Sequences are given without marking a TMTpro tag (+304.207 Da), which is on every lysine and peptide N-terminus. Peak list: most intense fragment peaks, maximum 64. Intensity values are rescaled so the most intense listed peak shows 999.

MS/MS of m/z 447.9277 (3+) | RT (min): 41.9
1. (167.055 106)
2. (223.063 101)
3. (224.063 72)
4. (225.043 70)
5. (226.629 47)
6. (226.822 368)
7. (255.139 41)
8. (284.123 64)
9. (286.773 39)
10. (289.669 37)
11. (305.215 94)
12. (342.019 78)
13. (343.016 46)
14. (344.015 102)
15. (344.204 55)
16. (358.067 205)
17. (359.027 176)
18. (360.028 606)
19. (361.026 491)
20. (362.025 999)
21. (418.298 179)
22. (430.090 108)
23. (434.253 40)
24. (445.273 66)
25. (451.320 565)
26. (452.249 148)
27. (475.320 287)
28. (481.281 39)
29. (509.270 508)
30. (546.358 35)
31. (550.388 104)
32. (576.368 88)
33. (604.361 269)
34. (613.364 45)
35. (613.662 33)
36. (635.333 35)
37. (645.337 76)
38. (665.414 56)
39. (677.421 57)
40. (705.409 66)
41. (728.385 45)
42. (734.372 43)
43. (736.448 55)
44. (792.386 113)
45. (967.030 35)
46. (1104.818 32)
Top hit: M[Oxidation]GPADVK [near certain]
Modifications: oxidation on M1
Theoretical neutral mass: 1340.7619 Da
Precursor mass error: -0.5 ppm
Intensity explained: 27%
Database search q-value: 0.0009
Taxon: Bdellovibrio bacteriovorus
Order not shown by the fragments: none
Annotation:
451.32  y1 +K
550.39  y2 +V
665.41  y3 +D
736.45  y4 +A
452.25  b1 +M[Oxidation]
509.27  b2 +G
792.39  b5 +PAD
445.27  b2-CH4SO
613.36  b4-CH4SO
728.39  b5-CH4SO
284.12  internal PAD
305.22  intact tag

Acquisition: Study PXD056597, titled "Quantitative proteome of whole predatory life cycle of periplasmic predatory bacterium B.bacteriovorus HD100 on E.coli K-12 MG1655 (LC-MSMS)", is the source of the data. This one is from Bdellovibrio bacteriovorus HD100. Sample conditions: strain: HD100 and K-12 MG1655; material: cell pellet; genotype: wild type; medium: Ca/HEPES buffer. Protease for the digest: trypsin. Instrument = Orbitrap Fusion Lumos.